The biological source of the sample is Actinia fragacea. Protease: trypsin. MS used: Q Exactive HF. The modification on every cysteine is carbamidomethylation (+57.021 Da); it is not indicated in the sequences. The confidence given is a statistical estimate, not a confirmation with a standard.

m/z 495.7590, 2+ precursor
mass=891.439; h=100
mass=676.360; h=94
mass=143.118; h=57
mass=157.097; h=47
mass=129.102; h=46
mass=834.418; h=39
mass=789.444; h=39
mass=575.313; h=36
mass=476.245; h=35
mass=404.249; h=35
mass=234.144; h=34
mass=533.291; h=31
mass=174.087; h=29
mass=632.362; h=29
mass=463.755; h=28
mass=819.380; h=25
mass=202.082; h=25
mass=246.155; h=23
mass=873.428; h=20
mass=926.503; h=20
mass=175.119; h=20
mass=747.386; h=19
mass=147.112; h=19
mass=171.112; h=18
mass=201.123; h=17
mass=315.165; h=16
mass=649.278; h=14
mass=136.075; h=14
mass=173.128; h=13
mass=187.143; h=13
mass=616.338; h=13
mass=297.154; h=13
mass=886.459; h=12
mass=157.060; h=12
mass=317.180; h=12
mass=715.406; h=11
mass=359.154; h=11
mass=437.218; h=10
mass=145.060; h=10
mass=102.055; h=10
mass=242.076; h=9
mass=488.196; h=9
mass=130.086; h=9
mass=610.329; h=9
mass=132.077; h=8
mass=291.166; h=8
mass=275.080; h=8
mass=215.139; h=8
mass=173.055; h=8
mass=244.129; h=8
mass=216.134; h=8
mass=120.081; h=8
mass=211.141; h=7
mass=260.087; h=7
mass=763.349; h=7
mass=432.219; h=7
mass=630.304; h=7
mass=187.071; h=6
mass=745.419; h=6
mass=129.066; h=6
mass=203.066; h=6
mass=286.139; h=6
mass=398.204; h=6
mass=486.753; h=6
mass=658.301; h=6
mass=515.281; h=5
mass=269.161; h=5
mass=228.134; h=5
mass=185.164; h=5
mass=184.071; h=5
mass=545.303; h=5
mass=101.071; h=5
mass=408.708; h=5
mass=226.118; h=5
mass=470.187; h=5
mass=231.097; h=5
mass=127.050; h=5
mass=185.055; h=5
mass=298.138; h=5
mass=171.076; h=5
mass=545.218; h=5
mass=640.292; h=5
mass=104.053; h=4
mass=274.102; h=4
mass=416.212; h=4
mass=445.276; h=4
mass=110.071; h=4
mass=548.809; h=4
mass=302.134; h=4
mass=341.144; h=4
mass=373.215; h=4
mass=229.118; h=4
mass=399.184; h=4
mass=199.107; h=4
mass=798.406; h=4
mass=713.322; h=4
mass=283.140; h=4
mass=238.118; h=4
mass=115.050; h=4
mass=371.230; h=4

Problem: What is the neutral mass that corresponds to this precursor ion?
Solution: Subtract 1.00728 from the m/z and multiply the result by 2: 989.503 Da.

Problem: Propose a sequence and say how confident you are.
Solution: VGSDVEGISK
Match confidence: 0.99

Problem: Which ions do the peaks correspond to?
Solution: 147.112 y1, 234.144 y2, 404.249 y4, 533.291 y5, 632.362 y6, 747.386 y7, 834.418 y8, 891.439 y9, 157.097 b2, 244.129 b3, 359.154 b4, 130.086 y1-NH3, 515.281 y5-H2O, 408.708 y8-H2O++, 873.428 y9-H2O, 437.218 y9-H2O++, 226.118 b3-H2O, 341.144 b4-H2O, 129.102 a2, 216.134 a3, 486.753 prec-H2O++, 242.076 internal-GSD-H2O, 260.087 internal-GSD, 286.139 internal-VEG, 302.134 internal-SDV, 102.055 Imm-E

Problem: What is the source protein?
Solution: Uncharacterized protein LOC116307088 (LOC116307088, A0A6P8J0U0, Actinia tenebrosa), residues 102 to 111.

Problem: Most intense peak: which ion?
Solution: m/z 891.439 is due to y9, that is, the last 9 residues (GSDVEGISK), charge 1+.

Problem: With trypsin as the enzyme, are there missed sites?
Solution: None.